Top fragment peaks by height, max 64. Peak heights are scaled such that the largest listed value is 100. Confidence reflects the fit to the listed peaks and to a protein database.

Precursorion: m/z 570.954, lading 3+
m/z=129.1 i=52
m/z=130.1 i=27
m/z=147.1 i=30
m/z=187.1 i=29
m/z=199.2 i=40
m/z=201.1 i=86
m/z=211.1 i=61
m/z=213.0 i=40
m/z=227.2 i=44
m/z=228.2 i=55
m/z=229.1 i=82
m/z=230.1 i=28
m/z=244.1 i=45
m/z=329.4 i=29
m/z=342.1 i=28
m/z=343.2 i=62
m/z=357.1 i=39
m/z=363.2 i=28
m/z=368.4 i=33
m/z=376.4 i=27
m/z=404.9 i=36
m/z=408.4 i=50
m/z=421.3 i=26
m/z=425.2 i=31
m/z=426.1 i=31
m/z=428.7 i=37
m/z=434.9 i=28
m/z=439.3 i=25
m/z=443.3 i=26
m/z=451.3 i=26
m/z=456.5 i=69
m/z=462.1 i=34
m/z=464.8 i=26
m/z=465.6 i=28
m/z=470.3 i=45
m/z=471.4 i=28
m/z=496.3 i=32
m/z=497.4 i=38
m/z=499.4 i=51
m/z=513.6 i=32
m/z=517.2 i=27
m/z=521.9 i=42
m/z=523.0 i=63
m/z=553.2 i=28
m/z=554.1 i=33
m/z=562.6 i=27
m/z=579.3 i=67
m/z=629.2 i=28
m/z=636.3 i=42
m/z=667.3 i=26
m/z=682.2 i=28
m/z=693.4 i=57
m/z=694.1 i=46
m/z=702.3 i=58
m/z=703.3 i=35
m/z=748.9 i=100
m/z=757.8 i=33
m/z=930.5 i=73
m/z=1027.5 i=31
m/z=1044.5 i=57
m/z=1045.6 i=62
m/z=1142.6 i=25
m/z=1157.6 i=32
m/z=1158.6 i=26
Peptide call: VQDLINDLSKQET[Phospho]K
Probability correct: 60%
Could also be: VQDLINDLS[Phospho]KQETK [40%]
Positional isomers that this scan does not fully resolve.
Taxon: Saccharomyces cerevisiae
Measured neutral mass: 1709.840 Da
Fragment ions, taking the likeliest candidate:
- 456.5: b8^2+
- 343.2: b3
- 702.3: y6-H3PO4
- 228.2: b2
- 129.1: y1-H2O
- 147.1: y1
- 1142.6: y9
- 439.3: b4-NH3 or y3-H2O

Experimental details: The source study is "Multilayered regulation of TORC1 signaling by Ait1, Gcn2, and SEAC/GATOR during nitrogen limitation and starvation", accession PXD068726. The sample originates from Saccharomyces cerevisiae. Proteolytic enzyme: trypsin. Mass spectrometer used: Orbitrap Fusion Lumos. Fragments were measured at unit resolution, so match them within 0.5 m/z.